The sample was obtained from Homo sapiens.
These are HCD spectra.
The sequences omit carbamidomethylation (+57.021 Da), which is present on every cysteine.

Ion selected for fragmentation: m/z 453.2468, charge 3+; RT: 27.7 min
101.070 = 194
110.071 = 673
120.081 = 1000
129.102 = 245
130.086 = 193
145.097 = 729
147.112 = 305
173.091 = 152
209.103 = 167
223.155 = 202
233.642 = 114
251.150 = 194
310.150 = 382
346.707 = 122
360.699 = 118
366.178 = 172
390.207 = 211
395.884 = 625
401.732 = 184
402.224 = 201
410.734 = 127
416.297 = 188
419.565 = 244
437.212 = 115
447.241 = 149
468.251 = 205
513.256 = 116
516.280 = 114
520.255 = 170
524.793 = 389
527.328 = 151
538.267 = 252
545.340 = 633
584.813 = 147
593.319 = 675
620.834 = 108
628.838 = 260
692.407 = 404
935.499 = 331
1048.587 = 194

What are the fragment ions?
147.112: y1 +K
416.297: y3 +RI
545.340: y4 +E
692.407: y5 +F
346.707: y5++
410.734: y6++ +Q
935.499: y7 +D
468.251: y7++
1048.587: y8 +L
524.793: y8++
593.319: y9++ +H
395.884: y9+++
628.838: y10++ +A
419.565: y10+++
173.091: b2 +TA
310.150: b3 +H
538.267: b5 +LD
129.102: y1-H2O
130.086: y1-NH3
527.328: y4-H2O
401.732: y6-H2O++
402.224: y6-NH3++
516.280: y8-NH3++
584.813: y9-NH3++
520.255: b5-H2O
145.097: a2
447.241: precursor-H2O+++
209.103: internal AH
223.155: internal HL-CO
251.150: internal HL
366.178: internal HLD
437.212: internal AHLD
101.070: immonium Q
110.071: immonium H
120.081: immonium F

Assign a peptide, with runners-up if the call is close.
TAHLDQFERIK, secure, 99%